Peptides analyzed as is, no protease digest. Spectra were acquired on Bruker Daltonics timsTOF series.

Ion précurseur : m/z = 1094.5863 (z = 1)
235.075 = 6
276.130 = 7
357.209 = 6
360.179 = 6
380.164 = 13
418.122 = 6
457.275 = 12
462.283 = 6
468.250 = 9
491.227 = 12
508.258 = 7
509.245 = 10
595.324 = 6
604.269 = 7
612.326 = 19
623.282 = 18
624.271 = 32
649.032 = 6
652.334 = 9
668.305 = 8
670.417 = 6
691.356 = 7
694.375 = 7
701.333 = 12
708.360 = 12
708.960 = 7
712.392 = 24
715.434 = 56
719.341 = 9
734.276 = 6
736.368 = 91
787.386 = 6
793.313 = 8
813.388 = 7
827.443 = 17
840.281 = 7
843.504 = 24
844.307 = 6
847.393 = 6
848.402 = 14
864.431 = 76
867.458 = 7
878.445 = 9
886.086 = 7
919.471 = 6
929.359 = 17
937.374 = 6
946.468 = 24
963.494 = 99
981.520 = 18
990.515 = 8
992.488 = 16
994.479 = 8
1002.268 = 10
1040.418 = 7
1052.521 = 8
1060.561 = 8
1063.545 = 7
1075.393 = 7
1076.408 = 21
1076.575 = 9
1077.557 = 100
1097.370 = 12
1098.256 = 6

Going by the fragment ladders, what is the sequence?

At charge 1+, a precursor m/z of 1094.5863 gives a neutral mass of 1093.579 Da.

The b ladder begins at 1.007 (a proton) and is read from the N-terminus:
b? 380.164: +379.157 = a gap of unknown composition
b? 508.258: +128.094 = K
b? 623.282: +115.024 = D
b? 736.368: +113.086 = L/I
b? 864.431: +128.063 = Q
b? 963.494: +99.063 = V
Delta mass, final b ion to full peptide (MH+ minus water): 113.08 = L/I

Putting the steps together: (379.157 Da)KDLQVL. This is not a full sequence. Leu and Ile weigh the same, so both are written L.

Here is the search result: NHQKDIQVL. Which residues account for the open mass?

NHQ accounts for the 379.157 gap (calc. 379.160).
Its calculated mass is 1093.588 Da, and the precursor gives 1093.579.

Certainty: 99%
Labelled peaks: 715.434 y6 | 843.504 y7 +Q | 380.164 b3 +NHQ | 508.258 b4 +K | 623.282 b5 +D | 736.368 b6 +I | 864.431 b7 +Q | 963.494 b8 +V | 491.227 b4-NH3 | 719.341 b6-NH3 | 847.393 b7-NH3 | 946.468 b8-NH3 | 1076.575 precursor-H2O | 1077.557 precursor-NH3 | 357.209 internal KDI | 509.245 internal HQKD